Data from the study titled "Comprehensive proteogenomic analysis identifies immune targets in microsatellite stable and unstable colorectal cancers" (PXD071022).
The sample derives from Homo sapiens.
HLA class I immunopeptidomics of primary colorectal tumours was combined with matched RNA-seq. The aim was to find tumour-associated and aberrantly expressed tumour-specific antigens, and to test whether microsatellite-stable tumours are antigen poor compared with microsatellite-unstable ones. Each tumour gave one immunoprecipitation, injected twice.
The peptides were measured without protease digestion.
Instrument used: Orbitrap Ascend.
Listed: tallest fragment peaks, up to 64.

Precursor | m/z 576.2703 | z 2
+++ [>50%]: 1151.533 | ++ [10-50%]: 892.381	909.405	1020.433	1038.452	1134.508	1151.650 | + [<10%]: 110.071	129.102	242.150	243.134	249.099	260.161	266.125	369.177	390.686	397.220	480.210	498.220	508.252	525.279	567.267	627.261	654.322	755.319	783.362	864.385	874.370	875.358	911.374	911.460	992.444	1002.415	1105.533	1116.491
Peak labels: {"260.16": "y2 +QL", "397.22": "y3 +H", "525.28": "y4 +Q", "654.32": "y5 +E", "783.36": "y6 +E", "911.46": "y7 +K", "369.18": "b3 +[Gln->pyro-Glu]-QEK", "498.22": "b4 +E", "627.26": "b5 +E", "755.32": "b6 +Q", "892.38": "b7 +H", "1020.43": "b8 +Q", "242.15": "y2-H2O", "243.13": "y2-NH3", "508.25": "y4-NH3", "480.21": "b4-H2O", "874.37": "b7-H2O", "875.36": "b7-NH3", "864.39": "a7", "992.44": "a8", "567.27": "prec-H2O^2", "1151.53": "prec", "110.07": "H immonium"}
Likeliest peptide: [Gln->pyro-Glu]-QEKEEQHQL
Probability: 99%
Formula: C48H74N14O19
Error: +0.5 ppm
Intensity explained: 74%
Protein match: Eukaryotic translation initiation factor 3 subunit A (EIF3A, Q14152)
Position in protein: 544-552
Species: Homo sapiens
Precursor neutral mass: 1150.526 Da